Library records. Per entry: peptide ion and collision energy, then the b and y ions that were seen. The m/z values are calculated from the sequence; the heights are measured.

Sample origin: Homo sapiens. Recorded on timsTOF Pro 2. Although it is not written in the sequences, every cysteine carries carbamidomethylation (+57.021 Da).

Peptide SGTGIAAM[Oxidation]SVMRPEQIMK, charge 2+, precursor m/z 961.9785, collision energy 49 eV
487.251,0.74 (b6)
558.288,0.77 (b7)
745.391,0.89 (y6)
792.356,1.00 (b9)
901.492,0.62 (y7)
1032.533,0.89 (y8)

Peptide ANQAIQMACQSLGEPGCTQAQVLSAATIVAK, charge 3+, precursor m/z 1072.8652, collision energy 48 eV
498.267,0.61 (b5)
531.350,0.36 (y5)
550.837,0.79 (y11(2+))
602.387,0.55 (y6)
626.326,0.70 (b6)
673.424,0.69 (y7)
760.456,0.41 (y8)
809.435,0.46 (y16(2+))
828.403,0.41 (b8)
857.961,0.91 (y17(2+))
873.540,0.26 (y9)
950.993,0.59 (y19(2+))
972.609,0.54 (y10)
988.434,1.00 (b9)
1051.052,0.88 (y21(2+))
1100.667,0.57 (y11)
1116.492,0.68 (b10)
1171.704,0.16 (y12)
1203.525,0.39 (b11)
1296.135,0.49 (y25(2+))
1400.811,0.29 (y14)
1502.673,0.51 (b14)

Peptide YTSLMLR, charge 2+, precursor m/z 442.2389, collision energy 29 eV
288.203,0.13 (y2)
419.243,0.13 (y3)
532.328,0.20 (y4)
619.360,1.00 (y5)
720.407,0.39 (y6)

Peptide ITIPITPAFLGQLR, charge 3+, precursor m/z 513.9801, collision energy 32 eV
425.276,0.64 (b4)
473.283,1.00 (y4)
586.367,0.85 (y5)
733.436,0.29 (y6)
804.473,0.51 (y7)
901.525,0.52 (y8)
1002.573,0.60 (y9)

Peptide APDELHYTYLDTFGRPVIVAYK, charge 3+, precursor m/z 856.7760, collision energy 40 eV
284.124,0.56 (b3)
310.176,0.54 (y2)
381.213,0.45 (y3)
413.167,0.32 (b4)
480.282,0.52 (y4)
501.808,0.26 (y9(2+))
526.251,0.79 (b5)
545.746,0.38 (b9(2+))
593.366,0.32 (y5)
625.866,0.73 (y11(2+))
659.801,0.38 (b11(2+))
663.310,0.70 (b6)
683.380,0.22 (y12(2+))
710.325,0.16 (b12(2+))
739.922,0.22 (y13(2+))
789.487,0.53 (y7)
812.370,0.28 (b14(2+))
821.454,0.46 (y14(2+))
826.373,0.52 (b7)
871.977,0.46 (y15(2+))
890.420,0.19 (b15(2+))
927.421,0.22 (b8)
953.509,1.00 (y16(2+))
988.481,0.61 (b17(2+))
1002.609,0.14 (y9)
1022.039,0.92 (y17(2+))
1045.023,0.68 (b18(2+))
1078.581,0.40 (y18(2+))
1090.484,0.32 (b9)
1094.557,0.61 (b19(2+))
1130.076,0.78 (b20(2+))
1143.102,0.39 (y19(2+))
1149.678,0.19 (y10)
1200.615,0.27 (y20(2+))
1203.568,0.14 (b10)
1211.608,0.36 (b21(2+))
1249.142,0.25 (y21(2+))
1318.595,0.41 (b11)
1478.837,0.19 (y13)
1641.900,0.11 (y14)

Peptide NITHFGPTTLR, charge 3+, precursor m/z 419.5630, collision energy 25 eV
228.134,0.59 (b2)
389.251,0.25 (y3)
464.754,0.47 (y8(2+))
466.241,0.53 (b4)
490.298,0.44 (y4)
515.277,0.67 (y9(2+))
571.819,0.55 (y10(2+))
587.351,0.37 (y5)
644.373,1.00 (y6)
791.441,0.67 (y7)

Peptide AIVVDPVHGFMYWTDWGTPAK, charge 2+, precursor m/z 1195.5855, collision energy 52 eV
284.197,1.00 (b3)
315.203,0.60 (y3)
595.345,0.66 (b6)
774.378,0.71 (y7)
831.472,0.55 (b8)
875.426,0.55 (y8)
1035.562,0.66 (b10)
1166.603,0.62 (b11)

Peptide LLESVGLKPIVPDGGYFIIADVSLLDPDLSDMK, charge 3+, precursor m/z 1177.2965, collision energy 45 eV
542.318,0.98 (b5)
708.323,0.33 (y6)
805.376,0.80 (y7)
840.519,0.88 (b8)
893.493,0.82 (b17(2+))
920.403,0.90 (y8)
950.035,1.00 (b18(2+))
1033.487,0.81 (y9)
1099.609,1.00 (b21(2+))
1149.143,0.82 (b22(2+))
1233.603,0.54 (y11)
1363.257,0.81 (b26(2+))